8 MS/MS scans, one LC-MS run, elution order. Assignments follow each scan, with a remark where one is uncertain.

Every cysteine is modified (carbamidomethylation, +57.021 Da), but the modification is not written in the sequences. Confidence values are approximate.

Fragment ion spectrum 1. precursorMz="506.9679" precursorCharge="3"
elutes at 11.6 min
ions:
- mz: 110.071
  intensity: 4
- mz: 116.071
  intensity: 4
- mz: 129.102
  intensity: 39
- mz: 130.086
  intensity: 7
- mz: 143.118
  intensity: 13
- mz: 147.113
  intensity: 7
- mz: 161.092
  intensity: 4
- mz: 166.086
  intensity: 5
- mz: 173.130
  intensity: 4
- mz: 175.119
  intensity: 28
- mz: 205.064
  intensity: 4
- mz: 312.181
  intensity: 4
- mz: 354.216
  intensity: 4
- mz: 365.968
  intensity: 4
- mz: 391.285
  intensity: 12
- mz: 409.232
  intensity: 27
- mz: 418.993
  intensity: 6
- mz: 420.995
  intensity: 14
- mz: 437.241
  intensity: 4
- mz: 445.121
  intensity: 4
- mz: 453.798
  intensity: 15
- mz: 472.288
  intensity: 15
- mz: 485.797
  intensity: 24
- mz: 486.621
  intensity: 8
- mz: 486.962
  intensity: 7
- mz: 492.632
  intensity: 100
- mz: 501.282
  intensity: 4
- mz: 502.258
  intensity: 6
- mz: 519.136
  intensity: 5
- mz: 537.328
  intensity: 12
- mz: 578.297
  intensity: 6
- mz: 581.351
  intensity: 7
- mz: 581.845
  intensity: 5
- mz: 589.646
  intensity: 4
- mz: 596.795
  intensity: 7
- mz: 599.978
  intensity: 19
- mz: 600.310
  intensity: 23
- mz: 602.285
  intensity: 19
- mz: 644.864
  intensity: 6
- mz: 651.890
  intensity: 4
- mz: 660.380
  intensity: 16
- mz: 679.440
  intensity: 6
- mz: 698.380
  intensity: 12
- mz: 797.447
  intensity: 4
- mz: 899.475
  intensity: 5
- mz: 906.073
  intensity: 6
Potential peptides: unknown

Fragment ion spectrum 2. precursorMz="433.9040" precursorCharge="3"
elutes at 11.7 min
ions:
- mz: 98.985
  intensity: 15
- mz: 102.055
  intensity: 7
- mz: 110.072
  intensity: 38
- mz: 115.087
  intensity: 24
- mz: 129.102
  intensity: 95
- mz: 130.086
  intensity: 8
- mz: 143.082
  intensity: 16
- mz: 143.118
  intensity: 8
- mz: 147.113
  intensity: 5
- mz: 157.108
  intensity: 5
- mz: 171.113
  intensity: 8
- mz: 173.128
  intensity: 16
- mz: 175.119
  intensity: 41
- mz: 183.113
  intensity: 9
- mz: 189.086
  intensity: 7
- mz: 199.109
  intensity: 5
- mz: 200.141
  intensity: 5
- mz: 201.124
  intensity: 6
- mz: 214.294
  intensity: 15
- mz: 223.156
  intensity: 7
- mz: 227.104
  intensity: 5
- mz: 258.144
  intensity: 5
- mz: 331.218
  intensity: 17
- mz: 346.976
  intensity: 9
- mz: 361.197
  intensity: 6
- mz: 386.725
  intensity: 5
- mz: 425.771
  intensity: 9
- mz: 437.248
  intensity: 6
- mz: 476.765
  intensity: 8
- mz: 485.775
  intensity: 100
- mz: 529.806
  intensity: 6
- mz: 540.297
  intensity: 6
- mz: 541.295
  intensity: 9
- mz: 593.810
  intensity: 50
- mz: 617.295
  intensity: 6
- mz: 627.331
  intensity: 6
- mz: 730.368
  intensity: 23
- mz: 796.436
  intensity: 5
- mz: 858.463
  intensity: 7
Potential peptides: {"ISEPTKSPERR": "95%"}
Precursor mass error: -3.1 ppm | Explained intensity: 47% | Bond coverage: 7 of 10 | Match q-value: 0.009
Ion assignments:
imm(E): 102.06
y1-18: 157.11
int. PT-28: 171.11
a2: 173.13
y1: 175.12
b2-18: 183.11
int. PT: 199.11
b2: 201.12
int. EP: 227.10
y2: 331.22
y6^2: 386.73
y7^2: 437.25
y8-18^2: 476.77
y8^2: 485.78
y9-18^2: 541.30
y10^2: 593.81

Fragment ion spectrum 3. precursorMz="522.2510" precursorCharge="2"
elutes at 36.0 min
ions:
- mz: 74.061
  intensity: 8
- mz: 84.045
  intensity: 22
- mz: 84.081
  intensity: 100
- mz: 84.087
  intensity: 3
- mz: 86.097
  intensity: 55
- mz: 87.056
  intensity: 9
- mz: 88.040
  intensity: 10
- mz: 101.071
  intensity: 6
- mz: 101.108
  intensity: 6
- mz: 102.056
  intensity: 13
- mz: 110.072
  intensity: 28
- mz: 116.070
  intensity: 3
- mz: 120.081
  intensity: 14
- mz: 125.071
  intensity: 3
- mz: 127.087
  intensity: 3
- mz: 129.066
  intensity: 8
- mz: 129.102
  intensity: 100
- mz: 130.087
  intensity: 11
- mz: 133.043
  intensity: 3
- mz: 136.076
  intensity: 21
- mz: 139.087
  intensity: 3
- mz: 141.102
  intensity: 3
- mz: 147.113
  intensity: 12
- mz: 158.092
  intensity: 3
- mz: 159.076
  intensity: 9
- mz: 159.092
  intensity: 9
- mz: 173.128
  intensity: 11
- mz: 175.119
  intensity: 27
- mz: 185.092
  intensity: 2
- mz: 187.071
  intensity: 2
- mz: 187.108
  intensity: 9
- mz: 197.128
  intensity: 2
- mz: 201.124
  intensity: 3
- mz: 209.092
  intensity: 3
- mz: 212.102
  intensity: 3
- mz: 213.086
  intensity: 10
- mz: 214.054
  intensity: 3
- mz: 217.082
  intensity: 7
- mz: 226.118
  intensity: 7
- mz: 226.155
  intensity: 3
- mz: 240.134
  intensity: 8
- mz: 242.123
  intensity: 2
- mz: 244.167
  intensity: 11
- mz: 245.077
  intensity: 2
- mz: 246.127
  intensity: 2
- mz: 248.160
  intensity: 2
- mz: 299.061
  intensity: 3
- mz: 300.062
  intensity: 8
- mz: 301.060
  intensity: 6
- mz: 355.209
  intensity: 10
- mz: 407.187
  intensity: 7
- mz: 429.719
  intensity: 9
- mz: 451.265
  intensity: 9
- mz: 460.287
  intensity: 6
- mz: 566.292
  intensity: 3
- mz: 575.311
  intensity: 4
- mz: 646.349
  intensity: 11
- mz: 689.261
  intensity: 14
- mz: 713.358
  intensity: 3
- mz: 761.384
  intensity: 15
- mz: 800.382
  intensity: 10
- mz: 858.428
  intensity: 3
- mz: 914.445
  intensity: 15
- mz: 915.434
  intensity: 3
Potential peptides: no peptide assigned

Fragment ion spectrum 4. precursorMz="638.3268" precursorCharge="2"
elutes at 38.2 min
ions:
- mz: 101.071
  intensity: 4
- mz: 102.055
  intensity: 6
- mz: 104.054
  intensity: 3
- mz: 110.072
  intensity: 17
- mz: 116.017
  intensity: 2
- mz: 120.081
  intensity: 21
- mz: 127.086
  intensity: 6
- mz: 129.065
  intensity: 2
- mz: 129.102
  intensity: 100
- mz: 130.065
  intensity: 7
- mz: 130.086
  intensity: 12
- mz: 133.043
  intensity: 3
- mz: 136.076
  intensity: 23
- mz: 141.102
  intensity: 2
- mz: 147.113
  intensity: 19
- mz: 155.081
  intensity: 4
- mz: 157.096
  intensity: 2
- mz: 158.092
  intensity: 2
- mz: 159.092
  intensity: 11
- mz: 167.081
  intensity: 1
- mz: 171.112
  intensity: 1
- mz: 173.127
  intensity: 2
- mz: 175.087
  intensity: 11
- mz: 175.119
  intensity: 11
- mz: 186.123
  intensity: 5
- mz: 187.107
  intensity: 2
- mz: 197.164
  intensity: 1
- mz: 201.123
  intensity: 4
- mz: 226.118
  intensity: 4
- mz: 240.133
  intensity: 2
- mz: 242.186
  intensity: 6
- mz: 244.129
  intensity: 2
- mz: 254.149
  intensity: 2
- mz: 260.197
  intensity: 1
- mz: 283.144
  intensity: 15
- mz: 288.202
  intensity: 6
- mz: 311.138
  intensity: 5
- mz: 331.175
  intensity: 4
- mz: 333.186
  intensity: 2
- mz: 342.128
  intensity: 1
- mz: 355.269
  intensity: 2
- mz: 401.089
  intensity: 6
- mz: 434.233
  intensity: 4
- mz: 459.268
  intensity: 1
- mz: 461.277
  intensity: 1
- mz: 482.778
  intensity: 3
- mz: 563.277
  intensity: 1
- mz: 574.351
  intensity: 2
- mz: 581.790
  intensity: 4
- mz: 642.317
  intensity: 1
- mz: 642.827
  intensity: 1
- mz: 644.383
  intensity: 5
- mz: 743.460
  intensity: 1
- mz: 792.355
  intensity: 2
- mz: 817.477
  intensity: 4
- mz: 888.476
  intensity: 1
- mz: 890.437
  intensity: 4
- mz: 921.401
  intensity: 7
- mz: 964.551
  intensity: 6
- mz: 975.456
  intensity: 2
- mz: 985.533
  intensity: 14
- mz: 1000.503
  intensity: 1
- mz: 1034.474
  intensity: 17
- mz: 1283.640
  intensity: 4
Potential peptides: no confident match

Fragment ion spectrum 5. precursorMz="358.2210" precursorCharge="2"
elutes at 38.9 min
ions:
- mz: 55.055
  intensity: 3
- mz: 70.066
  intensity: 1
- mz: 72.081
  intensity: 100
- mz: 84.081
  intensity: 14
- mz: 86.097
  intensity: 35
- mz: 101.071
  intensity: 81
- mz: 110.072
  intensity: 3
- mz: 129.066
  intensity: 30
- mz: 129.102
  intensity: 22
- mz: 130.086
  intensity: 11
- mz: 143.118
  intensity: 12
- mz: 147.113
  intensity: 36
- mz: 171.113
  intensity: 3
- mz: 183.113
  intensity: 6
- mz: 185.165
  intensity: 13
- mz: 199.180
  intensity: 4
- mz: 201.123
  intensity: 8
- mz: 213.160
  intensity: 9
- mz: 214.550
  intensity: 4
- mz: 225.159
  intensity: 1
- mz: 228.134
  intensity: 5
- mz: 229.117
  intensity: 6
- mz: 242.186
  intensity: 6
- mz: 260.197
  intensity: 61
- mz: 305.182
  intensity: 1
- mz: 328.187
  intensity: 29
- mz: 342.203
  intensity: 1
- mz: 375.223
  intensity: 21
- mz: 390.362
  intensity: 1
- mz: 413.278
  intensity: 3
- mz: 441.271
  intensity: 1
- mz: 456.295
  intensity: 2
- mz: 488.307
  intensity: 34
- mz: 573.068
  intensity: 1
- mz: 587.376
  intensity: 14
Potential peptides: {"GAVLDIK": "85%"}
Precursor mass error: -0.2 ppm | Explained intensity: 95% | Bond coverage: 5 of 6 | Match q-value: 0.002 | From protein: Coronin (DPMN_178952, A0A9D4EDQ1) | Protein's organism: Dreissena polymorpha
Ion assignments:
imm(V): 72.08
imm(K-17): 84.08
imm(L/I): 86.10
a2: 101.07
b2: 129.07
y1-18: 129.10
y1-17: 130.09
int. AV-28: 143.12
y1: 147.11
int. AV: 171.11
int. VL-28: 185.17
int. LD-28: 201.12
int. VL: 213.16
b3: 228.13
int. LD: 229.12
y2-18: 242.19
y2: 260.20
int. VLD: 328.19
int. LDI: 342.20
y3: 375.22
int. VLDI: 441.27
y4: 488.31
y5: 587.38

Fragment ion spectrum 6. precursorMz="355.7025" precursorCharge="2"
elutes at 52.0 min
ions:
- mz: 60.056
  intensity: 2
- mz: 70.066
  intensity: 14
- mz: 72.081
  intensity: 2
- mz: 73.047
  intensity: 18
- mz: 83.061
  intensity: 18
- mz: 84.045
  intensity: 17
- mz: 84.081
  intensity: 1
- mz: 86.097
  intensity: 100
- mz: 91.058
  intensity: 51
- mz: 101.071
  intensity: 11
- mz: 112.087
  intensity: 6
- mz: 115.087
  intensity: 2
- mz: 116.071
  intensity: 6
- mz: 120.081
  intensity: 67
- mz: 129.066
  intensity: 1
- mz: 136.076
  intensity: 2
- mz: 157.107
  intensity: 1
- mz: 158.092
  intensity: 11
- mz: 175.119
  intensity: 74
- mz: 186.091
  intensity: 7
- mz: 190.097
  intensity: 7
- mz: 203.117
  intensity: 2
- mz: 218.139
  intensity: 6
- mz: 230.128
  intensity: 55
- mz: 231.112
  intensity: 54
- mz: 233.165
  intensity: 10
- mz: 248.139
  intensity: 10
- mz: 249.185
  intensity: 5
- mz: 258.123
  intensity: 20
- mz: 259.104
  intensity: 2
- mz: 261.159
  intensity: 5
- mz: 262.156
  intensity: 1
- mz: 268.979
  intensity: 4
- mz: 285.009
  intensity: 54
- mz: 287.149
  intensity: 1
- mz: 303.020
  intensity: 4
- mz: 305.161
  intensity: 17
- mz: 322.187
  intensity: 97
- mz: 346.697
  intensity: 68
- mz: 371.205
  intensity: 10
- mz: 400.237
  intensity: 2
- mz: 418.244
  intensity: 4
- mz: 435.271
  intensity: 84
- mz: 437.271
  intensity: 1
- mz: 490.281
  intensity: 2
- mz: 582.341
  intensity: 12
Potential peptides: not identified

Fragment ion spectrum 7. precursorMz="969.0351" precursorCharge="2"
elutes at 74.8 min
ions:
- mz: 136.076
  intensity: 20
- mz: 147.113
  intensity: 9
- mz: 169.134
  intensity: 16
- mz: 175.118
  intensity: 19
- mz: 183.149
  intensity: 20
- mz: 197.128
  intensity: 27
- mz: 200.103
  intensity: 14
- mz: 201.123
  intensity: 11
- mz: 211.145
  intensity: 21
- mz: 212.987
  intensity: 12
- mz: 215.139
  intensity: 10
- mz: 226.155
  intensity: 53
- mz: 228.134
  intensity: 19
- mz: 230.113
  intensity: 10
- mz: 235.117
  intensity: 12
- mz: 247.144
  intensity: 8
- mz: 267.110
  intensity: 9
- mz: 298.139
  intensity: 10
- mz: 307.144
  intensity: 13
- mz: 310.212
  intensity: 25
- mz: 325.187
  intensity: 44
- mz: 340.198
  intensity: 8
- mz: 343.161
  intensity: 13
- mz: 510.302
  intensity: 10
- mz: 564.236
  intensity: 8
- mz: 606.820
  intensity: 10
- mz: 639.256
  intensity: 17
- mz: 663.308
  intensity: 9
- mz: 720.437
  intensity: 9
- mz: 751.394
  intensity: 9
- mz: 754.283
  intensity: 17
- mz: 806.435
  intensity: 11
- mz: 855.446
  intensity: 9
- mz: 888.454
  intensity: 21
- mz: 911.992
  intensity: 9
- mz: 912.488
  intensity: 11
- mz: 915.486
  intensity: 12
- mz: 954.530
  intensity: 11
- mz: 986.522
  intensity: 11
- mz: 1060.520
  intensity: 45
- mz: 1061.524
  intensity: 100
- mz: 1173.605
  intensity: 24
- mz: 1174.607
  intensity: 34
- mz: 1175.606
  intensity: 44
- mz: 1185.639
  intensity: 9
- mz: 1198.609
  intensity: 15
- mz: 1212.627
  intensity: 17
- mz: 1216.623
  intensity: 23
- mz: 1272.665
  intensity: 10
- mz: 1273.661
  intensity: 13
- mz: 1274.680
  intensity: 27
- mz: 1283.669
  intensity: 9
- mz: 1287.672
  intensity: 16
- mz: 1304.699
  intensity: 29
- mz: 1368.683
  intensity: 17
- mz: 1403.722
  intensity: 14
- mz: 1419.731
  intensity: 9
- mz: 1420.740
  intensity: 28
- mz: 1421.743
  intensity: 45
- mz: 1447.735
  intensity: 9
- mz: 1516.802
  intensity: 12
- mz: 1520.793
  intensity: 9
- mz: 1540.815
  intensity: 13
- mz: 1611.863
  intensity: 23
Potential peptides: unassigned

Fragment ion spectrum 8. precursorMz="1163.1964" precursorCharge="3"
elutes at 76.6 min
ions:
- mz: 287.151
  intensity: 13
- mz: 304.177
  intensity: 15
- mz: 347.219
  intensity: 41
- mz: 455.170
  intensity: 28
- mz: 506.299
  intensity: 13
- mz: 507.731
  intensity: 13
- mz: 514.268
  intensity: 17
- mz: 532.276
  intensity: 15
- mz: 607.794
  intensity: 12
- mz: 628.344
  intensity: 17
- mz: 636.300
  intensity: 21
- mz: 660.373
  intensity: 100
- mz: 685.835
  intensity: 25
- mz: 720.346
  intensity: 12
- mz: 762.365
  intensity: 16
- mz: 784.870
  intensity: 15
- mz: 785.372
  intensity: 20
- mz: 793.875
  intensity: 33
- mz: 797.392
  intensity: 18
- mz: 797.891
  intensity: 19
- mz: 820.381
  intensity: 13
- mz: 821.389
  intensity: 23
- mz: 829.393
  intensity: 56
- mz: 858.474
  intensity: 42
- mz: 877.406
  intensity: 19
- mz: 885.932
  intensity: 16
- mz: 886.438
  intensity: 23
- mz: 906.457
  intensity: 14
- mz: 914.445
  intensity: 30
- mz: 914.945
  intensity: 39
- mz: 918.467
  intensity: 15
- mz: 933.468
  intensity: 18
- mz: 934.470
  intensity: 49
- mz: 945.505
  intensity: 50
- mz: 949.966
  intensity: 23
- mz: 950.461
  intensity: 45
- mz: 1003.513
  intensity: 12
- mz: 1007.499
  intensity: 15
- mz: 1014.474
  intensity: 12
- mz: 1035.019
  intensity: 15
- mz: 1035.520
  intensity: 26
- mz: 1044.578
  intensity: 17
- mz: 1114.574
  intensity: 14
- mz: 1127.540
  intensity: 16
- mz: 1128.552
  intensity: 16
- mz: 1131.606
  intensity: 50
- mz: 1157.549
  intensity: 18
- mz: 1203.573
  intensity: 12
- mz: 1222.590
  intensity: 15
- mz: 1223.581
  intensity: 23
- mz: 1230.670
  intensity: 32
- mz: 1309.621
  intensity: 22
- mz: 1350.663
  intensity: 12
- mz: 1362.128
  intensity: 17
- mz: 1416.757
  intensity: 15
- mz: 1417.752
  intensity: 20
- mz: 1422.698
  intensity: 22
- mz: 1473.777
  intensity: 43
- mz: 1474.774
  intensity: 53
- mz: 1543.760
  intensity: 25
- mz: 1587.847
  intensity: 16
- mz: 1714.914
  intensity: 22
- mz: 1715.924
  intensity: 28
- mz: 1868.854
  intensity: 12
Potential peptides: no peptide assigned

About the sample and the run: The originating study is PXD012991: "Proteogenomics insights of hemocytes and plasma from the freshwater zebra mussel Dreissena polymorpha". The sample was prepared from Dreissena polymorpha. Peptides were produced with trypsin as the protease. Acquisition instrument: Q Exactive.